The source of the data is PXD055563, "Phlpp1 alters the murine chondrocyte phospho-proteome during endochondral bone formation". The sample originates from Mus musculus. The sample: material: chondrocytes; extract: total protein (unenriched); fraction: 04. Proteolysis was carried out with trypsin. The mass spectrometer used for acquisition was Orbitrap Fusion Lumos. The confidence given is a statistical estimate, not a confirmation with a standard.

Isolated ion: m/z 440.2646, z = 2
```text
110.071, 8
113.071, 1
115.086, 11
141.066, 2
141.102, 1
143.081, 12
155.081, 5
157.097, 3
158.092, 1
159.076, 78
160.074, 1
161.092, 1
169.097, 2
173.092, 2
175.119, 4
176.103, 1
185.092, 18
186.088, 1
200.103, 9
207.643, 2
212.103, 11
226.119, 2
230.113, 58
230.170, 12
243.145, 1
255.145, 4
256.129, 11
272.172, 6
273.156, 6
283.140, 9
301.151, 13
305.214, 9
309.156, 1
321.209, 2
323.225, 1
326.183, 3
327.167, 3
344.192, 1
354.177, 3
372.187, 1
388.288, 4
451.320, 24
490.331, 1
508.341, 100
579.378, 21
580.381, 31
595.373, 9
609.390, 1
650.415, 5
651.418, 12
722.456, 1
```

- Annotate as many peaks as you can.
  451.320 (y_1), 508.341 (y_2), 579.378 (y_3), 650.415 (y_4), 159.076 (b_2), 230.113 (b_3), 301.151 (b_4), 372.187 (b_5), 490.331 (y_2-18), 141.066 (b_2-18), 212.103 (b_3-18), 283.140 (b_4-18), 354.177 (b_5-18), 273.156 (a_4), 344.192 (a_5), 115.086 (internal-AA-28), 143.081 (internal-AA), 200.103 (internal-GAA), 305.214 (intact tag)

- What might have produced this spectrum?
  TGAAAGK(tmtpro)
Conf.: 95%

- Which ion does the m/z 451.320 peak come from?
  Identity of m/z 451.320: y_1 - the last residue (K), charge 1+.

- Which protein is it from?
  Histone H1.3 (H1-3, P43277), residues 27 to 33.

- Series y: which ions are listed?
  y1, y2, y3 and y4.